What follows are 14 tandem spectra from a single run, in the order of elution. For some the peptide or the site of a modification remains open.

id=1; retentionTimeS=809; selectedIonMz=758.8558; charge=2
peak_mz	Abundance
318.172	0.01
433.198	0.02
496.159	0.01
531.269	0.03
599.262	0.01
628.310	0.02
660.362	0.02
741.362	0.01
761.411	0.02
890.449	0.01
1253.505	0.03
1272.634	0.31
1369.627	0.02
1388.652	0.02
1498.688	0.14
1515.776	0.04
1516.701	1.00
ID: EDPDGIETKVDGNK 0.90
Elemental formula: C62H101N17O27; Measured neutral mass: 1515.697 Da; Order not fixed by the main ion series: E1-D2, P3-I6, K9-V10, G12-K14
Fragment ions:
y3: 318.172
y4: 433.198
b5-H2O: 496.159
y12-NH3 2+: 628.310
y6: 660.362
y7: 761.411
y8: 890.449
y12: 1272.634
precursor: 1516.701

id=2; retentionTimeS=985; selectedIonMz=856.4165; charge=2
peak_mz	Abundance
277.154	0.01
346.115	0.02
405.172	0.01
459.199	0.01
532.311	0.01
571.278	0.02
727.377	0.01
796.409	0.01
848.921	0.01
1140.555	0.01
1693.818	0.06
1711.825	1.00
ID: EESIISQETYKQEK 0.90
Elemental formula: C73H118N18O29; Species: Bos taurus; Measured neutral mass: 1710.818 Da; Order not fixed by the main ion series: S3-I5, S6-E8, T9-Y10, K11-K14
Fragment ions:
y4: 532.311
y12 2+: 727.377
y6: 796.409
y9: 1140.555

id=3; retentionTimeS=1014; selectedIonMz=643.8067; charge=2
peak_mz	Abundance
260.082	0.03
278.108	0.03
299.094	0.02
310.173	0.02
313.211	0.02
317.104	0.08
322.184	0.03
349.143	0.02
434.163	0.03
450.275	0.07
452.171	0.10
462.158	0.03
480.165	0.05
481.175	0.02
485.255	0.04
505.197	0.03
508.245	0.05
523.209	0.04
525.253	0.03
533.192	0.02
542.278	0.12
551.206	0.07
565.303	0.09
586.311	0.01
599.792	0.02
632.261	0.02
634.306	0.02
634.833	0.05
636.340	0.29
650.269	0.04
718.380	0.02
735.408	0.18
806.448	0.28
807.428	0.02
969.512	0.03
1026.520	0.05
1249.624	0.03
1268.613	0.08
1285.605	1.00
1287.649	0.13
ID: SDGGYAVADFRK as its M+1 isotope 0.99
Elemental formula: C56H84N16O19; Measured neutral mass: 1285.599 Da (M+1 peak); Order not fixed by the main ion series: F10-K12
Fragment ions:
b3: 260.082
b4-H2O: 299.094
b4: 317.104
y3: 450.275
a5: 452.171
b5-H2O: 462.158
b5: 480.165
y8 2+: 485.255
a6: 523.209
b6-H2O: 533.192
y10 2+: 542.278
b6: 551.206
y4: 565.303
y11 2+: 599.792
b7-H2O: 632.261
precursor-H2O 2+: 634.306
y5: 636.340
b7: 650.269
y6-NH3: 718.380
y6: 735.408
y7: 806.448
y8: 969.512
y9: 1026.520
precursor: 1285.605

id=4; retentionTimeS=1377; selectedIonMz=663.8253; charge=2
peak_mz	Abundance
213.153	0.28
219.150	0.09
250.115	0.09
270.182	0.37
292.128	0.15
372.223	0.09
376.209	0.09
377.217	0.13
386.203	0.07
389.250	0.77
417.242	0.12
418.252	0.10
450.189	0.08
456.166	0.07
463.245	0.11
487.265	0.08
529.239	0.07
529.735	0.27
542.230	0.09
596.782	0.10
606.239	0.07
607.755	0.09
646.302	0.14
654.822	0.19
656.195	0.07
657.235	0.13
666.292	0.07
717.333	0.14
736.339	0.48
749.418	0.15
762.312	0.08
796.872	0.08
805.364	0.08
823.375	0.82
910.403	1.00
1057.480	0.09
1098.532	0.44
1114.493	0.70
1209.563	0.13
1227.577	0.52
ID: VLGFSSADSSSAAK 0.99
Elemental formula: C56H91N15O22; Measured neutral mass: 1325.636 Da; Order not fixed by the main ion series: A7-S9, S11-K14
Fragment ions:
b3: 270.182
internal GFS: 292.128
y4: 376.209
a4: 389.250
b4: 417.242
y5: 463.245
y11 2+: 529.239
precursor-H2O 2+: 654.822
y8: 736.339
y9-H2O: 805.364
y9: 823.375
y10: 910.403
y11: 1057.480
y12: 1114.493
y13-H2O: 1209.563
y13: 1227.577

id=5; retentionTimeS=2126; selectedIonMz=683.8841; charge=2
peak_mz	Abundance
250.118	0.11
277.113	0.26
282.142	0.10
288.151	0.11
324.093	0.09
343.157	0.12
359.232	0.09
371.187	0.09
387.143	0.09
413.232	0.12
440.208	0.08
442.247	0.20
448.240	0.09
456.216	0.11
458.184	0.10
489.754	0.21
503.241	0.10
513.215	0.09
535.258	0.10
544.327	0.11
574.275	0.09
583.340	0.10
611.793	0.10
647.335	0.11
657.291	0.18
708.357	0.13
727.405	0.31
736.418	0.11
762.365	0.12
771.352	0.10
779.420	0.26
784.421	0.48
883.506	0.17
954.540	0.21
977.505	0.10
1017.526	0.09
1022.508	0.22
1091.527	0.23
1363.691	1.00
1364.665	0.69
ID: AEVIAVGPGGVVNGK 0.85
Elemental formula: C60H103N17O19; Measured neutral mass: 1365.754 Da; Order not fixed by the main ion series: A1-I4, P8-K15
Fragment ions:
b3-H2O: 282.142
b4: 413.232
y10 2+: 442.247
b6: 583.340
y8: 727.405
y9: 784.421
y10: 883.506
y11: 954.540

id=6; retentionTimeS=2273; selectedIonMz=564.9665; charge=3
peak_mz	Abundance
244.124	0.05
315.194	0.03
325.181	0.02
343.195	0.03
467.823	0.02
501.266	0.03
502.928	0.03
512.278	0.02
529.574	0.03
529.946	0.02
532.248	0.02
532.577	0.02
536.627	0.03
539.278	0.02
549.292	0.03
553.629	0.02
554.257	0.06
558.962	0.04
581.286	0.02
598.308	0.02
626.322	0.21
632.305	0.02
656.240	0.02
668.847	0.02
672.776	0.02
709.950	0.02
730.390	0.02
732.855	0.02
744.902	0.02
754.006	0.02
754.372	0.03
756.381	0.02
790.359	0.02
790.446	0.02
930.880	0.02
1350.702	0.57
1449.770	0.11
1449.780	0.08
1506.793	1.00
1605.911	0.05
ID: SVGVVGNGDHNLINIGK 0.85
Elemental formula: C72H121N23O24; Measured neutral mass: 1691.878 Da; Order not fixed by the main ion series: S1-V2, G6-G8, D9-K17
Fragment ions:
b3: 244.124
b4-H2O: 325.181
b4: 343.195
y9 2+: 512.278
precursor-H2O 3+: 558.962
y12 2+: 626.322
y13: 1350.702
y14: 1449.780
y15: 1506.793

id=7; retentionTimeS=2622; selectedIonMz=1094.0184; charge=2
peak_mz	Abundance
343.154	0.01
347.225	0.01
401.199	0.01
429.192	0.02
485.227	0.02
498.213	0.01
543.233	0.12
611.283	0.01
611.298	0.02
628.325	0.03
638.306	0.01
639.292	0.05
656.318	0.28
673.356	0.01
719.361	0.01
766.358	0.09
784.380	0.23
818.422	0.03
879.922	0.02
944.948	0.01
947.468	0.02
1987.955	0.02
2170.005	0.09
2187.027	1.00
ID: AEVENIQPTEEEVNEEISK 0.90
Elemental formula: C91H147N23O39; Measured neutral mass: 2186.022 Da; Order not fixed by the main ion series: A1-E4, P8-E11, N14-E16, I17-K19
Fragment ions:
y3: 347.225
a4: 401.199
b4: 429.192
b5: 543.233
a6: 628.325
b6-H2O: 638.306
b6-NH3: 639.292
b6: 656.318
y6: 719.361
y13 2+: 766.358
b7: 784.380
y7: 818.422
y15 2+: 879.922
y8: 947.468
precursor: 2187.027

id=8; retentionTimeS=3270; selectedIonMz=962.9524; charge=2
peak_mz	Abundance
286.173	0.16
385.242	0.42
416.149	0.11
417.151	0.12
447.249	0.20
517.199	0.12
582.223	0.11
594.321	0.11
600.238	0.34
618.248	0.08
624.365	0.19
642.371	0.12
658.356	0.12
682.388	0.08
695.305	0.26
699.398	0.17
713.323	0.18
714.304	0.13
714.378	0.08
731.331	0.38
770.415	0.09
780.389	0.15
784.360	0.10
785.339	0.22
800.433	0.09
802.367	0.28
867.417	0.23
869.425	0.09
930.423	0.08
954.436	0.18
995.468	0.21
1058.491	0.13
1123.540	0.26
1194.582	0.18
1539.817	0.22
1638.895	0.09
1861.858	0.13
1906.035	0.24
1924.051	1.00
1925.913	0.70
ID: DNWTTLAQQSGEFTQAK 0.99
Elemental formula: C83H125N23O30; Measured neutral mass: 1923.890 Da; Order not fixed by the main ion series: D1-W3, G11-E12, T14-K17
Fragment ions:
internal TLA: 286.173
b3: 416.149
y4: 447.249
b4: 517.199
y5: 594.321
b5-H2O: 600.238
b5: 618.248
b6-H2O: 713.323
b6-NH3: 714.304
b6: 731.331
y7: 780.389
b7-H2O: 784.360
b7-NH3: 785.339
b7: 802.367
y8: 867.417
b8: 930.423
precursor-NH3 2+: 954.436
y9: 995.468
b9: 1058.491
y10: 1123.540
y11: 1194.582

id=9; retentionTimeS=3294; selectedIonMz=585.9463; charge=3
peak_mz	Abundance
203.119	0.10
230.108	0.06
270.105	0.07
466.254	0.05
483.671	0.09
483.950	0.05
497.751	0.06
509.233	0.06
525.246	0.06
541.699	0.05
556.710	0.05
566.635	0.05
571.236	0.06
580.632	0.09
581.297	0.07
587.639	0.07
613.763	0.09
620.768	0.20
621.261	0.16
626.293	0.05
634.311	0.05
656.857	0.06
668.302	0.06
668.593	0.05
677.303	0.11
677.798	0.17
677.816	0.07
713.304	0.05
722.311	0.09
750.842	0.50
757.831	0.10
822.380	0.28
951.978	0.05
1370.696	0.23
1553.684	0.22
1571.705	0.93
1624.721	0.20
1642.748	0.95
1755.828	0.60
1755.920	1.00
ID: LAAFLGSEDAQLAHFK + a calcium ion in place of two protons (+37.947 Da) (site open) 0.40
Measured neutral mass: 1754.817 Da
Fragment ions:
y11 2+: 620.768
y12-H2O 2+: 668.302
y12 2+: 677.303
y12 2+ M+1: 677.798
y13 2+: 750.842
y14-H2O: 1553.684
y14: 1571.705
y15-H2O: 1624.721
y15: 1642.748
precursor: 1755.828

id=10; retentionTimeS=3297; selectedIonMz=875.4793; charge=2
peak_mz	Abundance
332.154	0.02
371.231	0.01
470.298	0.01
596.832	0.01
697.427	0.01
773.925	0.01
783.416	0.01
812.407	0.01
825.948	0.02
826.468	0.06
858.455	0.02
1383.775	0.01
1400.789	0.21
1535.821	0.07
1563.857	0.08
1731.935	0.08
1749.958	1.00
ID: VSYPINHIENIVRPV 0.90
Elemental formula: C80H128N22O22; Measured neutral mass: 1748.944 Da; Order not fixed by the main ion series: P4-I8, N10-I11, P14-V15
Fragment ions:
b3-H2O: 332.154
y3: 371.231
y4: 470.298
y6: 697.427
y13-NH3 2+: 773.925
y14 2+: 825.948
y7: 826.468
y12-NH3: 1383.775
y12: 1400.789
b13: 1535.821
y13: 1563.857
precursor: 1749.958

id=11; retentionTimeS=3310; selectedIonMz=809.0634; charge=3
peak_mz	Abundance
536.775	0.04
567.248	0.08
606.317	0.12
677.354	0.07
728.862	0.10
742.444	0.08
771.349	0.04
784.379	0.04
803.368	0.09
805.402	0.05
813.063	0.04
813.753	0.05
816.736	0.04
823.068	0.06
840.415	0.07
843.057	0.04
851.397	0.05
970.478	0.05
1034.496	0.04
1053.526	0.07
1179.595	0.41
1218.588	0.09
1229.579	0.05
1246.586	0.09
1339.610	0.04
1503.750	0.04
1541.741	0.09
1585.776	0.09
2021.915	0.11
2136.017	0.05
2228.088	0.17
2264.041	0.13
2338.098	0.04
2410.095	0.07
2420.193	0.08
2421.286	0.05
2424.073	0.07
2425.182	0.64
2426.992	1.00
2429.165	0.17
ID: unassigned
Measured neutral mass: 2424.168 Da

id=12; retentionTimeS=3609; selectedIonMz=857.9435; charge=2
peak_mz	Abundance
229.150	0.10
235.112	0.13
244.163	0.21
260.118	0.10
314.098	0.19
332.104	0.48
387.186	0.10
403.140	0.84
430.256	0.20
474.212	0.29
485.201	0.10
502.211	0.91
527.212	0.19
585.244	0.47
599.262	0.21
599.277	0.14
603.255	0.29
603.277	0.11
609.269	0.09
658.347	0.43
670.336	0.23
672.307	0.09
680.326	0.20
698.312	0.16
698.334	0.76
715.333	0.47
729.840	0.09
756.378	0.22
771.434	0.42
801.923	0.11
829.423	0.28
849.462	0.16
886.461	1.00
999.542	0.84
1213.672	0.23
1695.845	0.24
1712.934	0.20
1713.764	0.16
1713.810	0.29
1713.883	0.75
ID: SEDAVTLLDINNSVPK 0.99
Elemental formula: C73H123N19O28; Measured neutral mass: 1713.872 Da; Order not fixed by the main ion series: S1-D3, S13-V14, P15-K16
Fragment ions:
y2: 244.163
b3-H2O: 314.098
b3: 332.104
internal DAVT: 387.186
b4: 403.140
y4: 430.256
b5: 502.211
b6-H2O: 585.244
b6: 603.255
y6: 658.347
b7-H2O: 698.334
y7: 771.434
b8: 829.423
y8: 886.461
y9: 999.542
y11: 1213.672

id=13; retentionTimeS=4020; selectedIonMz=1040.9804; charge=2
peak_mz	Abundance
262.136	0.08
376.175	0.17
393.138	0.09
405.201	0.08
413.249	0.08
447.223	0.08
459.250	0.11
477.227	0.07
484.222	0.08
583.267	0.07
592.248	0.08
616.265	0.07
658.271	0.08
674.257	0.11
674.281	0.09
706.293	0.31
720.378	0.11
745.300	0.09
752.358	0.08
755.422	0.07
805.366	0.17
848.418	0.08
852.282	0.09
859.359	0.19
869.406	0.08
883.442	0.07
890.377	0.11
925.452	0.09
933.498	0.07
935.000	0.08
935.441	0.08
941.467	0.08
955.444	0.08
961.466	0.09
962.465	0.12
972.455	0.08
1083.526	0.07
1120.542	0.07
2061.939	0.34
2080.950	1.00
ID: NAVEMEANLFGVVNDTNDK as its M+1 isotope 0.99
Elemental formula: C87H138N24O33S; Measured neutral mass: 2079.946 Da (M+1 peak); Order not fixed by the main ion series: N1-E6, A7-N8, G11-V12, T16-N17, D18-K19
Fragment ions:
y2: 262.136
y4: 477.227
y5: 592.248
b6: 674.281
y6: 706.293
y7: 805.366
b8: 859.359
y9: 961.466
y9 M+1: 962.465
b9: 972.455

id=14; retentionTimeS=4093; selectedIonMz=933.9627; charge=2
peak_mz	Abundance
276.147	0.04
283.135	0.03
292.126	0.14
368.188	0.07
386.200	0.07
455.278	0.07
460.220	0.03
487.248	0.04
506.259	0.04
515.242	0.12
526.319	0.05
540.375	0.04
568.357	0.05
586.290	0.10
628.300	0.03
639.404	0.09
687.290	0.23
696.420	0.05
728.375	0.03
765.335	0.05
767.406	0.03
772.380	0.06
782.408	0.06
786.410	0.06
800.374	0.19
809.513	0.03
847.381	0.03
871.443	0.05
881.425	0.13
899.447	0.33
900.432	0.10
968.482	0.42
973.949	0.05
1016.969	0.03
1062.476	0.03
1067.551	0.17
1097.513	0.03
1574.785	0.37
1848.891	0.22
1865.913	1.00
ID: NGTLEGDIVPGDITFYR 0.90
Elemental formula: C83H127N21O28; Measured neutral mass: 1865.911 Da; Order not fixed by the main ion series: N1-L4, G6-D7, G11-I13, T14-R17
Fragment ions:
b4-H2O: 368.188
b4: 386.200
a5: 487.248
b5: 515.242
y4: 586.290
b7: 687.290
a8: 772.380
b8: 800.374
y7: 871.443
b9-H2O: 881.425
b9: 899.447
y8: 968.482
y9: 1067.551

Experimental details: Enzymatic digestion was performed using trypsin.